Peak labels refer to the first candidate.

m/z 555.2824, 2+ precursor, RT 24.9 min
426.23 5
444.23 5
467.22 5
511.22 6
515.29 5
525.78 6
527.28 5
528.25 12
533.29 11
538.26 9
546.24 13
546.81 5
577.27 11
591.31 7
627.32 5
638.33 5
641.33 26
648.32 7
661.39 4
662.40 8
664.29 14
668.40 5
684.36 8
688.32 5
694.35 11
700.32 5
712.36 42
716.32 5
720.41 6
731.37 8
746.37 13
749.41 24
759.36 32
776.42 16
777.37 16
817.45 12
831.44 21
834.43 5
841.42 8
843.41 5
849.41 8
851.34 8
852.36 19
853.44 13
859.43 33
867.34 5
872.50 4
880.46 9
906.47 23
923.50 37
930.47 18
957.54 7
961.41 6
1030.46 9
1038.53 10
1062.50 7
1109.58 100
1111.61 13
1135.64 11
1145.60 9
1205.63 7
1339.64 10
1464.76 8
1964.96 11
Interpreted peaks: 444.23 [b8-H2O++] | 515.29 [y4-H2O+] | 533.29 [y4+] | 577.27 [b5+] | 661.39 [y5+] | 664.29 [b6+] | 759.36 [b7-H2O+] | 776.42 [y6+] | 777.37 [b7+] | 906.47 [y7-NH3+] | 923.50 [y7+] | 1038.53 [y8+]
Matches:
1) ADFDKSIKW, very high
Calculated mass: 1108.5553 Da
Error: -4.6 ppm
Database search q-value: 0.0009
From protein: 2-5A-dependent ribonuclease (RNASEL, Q05823)
Location: 502-510
Observed mass: 1108.550 Da
Order not fixed by the main ion series: K8-W9

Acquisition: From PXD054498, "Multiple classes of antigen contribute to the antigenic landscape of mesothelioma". Sample organism: Homo sapiens. Pleural effusion cells lysed; HLA class I complexes immunoprecipitated with W6/32 on Protein A resin, eluted with 10% acetic acid, filtered through a 5 kDa cutoff; Evosep One Whisper 20 SPD, timsTOF Pro 2 DDA with iRT peptides. Conditions of this sample: material: pleural effusion cells; clinical group: epithelioid malignant pleural mesothelioma; extract: HLA class I peptides (W6/32 immunoprecipitation). The analysis was done without digesting the sample with a protease. For these measurements the instrument was Bruker Daltonics timsTOF series.